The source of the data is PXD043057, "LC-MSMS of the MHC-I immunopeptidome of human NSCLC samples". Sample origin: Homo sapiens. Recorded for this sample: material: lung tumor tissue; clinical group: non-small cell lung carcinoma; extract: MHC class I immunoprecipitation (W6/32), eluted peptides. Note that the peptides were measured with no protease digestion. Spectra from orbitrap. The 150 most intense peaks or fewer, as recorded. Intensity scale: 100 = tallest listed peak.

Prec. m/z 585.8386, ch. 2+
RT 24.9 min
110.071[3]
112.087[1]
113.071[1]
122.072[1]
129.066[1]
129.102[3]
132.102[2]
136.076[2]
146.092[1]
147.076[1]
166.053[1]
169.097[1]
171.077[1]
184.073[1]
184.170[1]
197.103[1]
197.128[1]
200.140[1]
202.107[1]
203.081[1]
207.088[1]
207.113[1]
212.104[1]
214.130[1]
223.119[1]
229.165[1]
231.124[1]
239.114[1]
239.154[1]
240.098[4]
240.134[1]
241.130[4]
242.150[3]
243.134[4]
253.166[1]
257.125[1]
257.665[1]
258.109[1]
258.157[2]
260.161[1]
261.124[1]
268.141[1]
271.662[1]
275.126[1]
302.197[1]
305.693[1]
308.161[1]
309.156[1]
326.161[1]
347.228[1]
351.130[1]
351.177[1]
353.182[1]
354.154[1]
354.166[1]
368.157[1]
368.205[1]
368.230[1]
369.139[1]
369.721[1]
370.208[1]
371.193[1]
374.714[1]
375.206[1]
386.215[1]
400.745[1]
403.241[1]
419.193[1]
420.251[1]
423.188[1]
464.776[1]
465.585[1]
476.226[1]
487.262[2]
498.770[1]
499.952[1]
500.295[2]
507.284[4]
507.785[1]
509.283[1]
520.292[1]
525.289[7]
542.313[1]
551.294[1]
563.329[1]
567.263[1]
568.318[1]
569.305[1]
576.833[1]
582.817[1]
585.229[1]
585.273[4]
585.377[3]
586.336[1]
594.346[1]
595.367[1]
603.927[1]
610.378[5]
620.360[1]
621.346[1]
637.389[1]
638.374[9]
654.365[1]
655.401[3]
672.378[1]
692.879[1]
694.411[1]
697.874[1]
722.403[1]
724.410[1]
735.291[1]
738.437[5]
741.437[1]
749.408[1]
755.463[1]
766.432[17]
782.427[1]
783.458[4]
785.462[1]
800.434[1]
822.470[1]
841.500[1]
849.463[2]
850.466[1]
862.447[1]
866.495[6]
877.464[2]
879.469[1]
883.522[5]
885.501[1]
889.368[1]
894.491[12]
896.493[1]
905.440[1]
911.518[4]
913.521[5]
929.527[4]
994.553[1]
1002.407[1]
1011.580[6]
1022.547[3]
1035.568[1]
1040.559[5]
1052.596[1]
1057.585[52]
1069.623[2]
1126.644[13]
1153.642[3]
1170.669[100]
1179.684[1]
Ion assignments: 112.09 is immonium R-NH3; 132.10 is y1; 241.13 is b2-NH3; 242.15 is y2-H2O; 243.13 is y2-NH3; 258.16 is b2; 260.16 is y2; 271.66 is b4 2+; 368.21 is b3-H2O; 370.21 is y3-H2O; 371.19 is y3-NH3; 386.22 is b3; 520.29 is b8 2+; 525.29 is b4-NH3; 542.31 is b4; 576.83 is parent-H2O 2+; 637.39 is b5-H2O; 638.37 is b5-NH3; 655.40 is b5; 755.46 is a6; 766.43 is b6-NH3; 783.46 is b6; 785.46 is y6; 883.52 is a7; 894.49 is b7-NH3; 896.49 is y7-NH3; 911.52 is b7; 913.52 is y7; 1022.55 is b8-NH3; 1052.60 is y8-NH3; 1069.62 is y8; 1170.67 is parent
Leading candidate: TRQRLQQQL
Certainty: 0.99
Elemental formula: C48H87N19O15
Precursor error: -0.2 ppm
Matched intensity: 50%
From protein: Transducin beta-like protein 2 (TBL2, Q9Y4P3)
Protein positions: 424-432
Species: Homo sapiens
Neutral mass: 1169.663 Da